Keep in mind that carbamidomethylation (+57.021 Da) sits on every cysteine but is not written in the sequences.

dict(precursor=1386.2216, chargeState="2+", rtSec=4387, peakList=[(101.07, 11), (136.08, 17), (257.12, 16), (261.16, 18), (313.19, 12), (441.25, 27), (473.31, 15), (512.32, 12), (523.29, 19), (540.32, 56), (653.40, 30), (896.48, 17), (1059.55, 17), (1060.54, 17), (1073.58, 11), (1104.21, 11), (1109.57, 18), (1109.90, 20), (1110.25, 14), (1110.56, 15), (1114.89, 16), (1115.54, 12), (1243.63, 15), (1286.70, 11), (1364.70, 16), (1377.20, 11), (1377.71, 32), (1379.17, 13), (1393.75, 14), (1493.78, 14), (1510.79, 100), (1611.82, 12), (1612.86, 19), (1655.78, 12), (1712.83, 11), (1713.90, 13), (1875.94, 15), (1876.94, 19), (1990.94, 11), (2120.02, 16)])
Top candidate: ALQQVIQDYTTPPNEELSRDLVNK
Certainty: 99%
Molecular formula: C120H195N33O42 | Calculated mass: 2770.4137 Da | Matched intensity: 69% | Cleavages seen: 12 of 23 | Protein match: Translation initiation factor eIF2B subunit delta (EIF2B4, Q9UI10) | Position in protein: 232-255
Assignments: 101.07 imm Q | 136.08 imm Y | 257.12 internal QQ | 261.16 y2 | 313.19 b3 | 441.25 b4 | 473.31 y4 | 512.32 a5 | 523.29 b5-NH3 | 540.32 b5 | 653.40 b6 | 896.48 b8 | 1059.55 b9 | 1060.54 b9 13C | 1073.58 y9 | 1243.63 b11-H2O | 1377.20 precursor-H2O++ | 1377.71 precursor-NH3++ | 1493.78 y13-NH3 | 1510.79 y13 | 1611.82 y14 | 1875.94 y16 | 1876.94 y16 13C | 1990.94 y17

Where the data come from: Sample from Homo sapiens. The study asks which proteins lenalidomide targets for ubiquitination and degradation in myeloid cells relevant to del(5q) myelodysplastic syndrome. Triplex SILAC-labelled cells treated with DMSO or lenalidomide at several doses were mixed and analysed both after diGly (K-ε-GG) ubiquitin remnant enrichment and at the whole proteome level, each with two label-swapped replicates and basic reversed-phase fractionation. Recorded for this sample: extract: whole proteome; method: triplex SILAC (light/medium/heavy), basic reversed-phase fractionation, Q Exactive; silac mix: light DMSO, medium lenalidomide 1 uM, heavy lenalidomide 10 uM; fraction: 09. The digesting enzyme was trypsin. MS2 fragmentation method: HCD.